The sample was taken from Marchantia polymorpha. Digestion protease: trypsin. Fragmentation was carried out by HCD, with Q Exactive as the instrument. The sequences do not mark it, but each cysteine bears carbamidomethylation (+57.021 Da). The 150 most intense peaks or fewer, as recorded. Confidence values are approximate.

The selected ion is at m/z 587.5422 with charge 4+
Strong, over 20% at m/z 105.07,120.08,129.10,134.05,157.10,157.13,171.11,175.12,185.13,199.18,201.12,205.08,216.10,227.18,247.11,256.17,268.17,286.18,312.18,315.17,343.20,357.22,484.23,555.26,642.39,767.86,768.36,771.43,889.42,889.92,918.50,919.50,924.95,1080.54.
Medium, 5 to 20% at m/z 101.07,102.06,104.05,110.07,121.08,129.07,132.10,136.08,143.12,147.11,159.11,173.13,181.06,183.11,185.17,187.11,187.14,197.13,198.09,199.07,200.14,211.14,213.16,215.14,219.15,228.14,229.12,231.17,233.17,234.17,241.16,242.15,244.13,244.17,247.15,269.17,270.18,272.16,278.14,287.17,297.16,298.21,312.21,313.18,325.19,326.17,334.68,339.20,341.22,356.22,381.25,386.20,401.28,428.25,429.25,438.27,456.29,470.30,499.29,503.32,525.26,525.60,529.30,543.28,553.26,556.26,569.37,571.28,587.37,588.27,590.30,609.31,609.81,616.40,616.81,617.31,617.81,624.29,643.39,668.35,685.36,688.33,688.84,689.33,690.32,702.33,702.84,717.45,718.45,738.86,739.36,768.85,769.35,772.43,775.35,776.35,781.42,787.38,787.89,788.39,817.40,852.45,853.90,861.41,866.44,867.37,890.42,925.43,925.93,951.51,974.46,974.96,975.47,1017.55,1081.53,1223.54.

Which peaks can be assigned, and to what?
  175.12 y1
  312.18 y2
  484.23 y4
  555.26 y5
  278.14 y5^2
  668.35 y6
  334.68 y6^2
  1080.54 y10
  609.31 y11^2
  702.33 y13^2
  767.86 y14^2
  817.40 y15^2
  889.42 y17^2
  924.95 y18^2
  974.46 y19^2
  185.13 b2
  272.16 b3
  499.29 b5
  157.13 a2
  244.17 a3
  198.09 internal AGS-18
  216.10 internal AGS
  228.14 internal VAG
  242.15 internal LAG
  244.13 internal GSV
  297.16 internal SQV-18
  315.17 internal SQV
  341.22 internal VLAG
  386.20 internal SQVA
  428.25 internal LSQV
  101.07 immonium Q
  102.06 immonium E
  104.05 immonium M
  110.07 immonium H
  313.18 y2 13C
  556.26 y5 13C
  609.81 y11^2 13C
  702.84 y13^2 13C
  768.36 y14^2 13C
  889.92 y17^2 13C
  890.42 y17^2 13C2
  974.96 y19^2 13C
  975.47 y19^2 13C2

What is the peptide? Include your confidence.
ALSQVAGSVMGEHPSEVLAGDHR - secure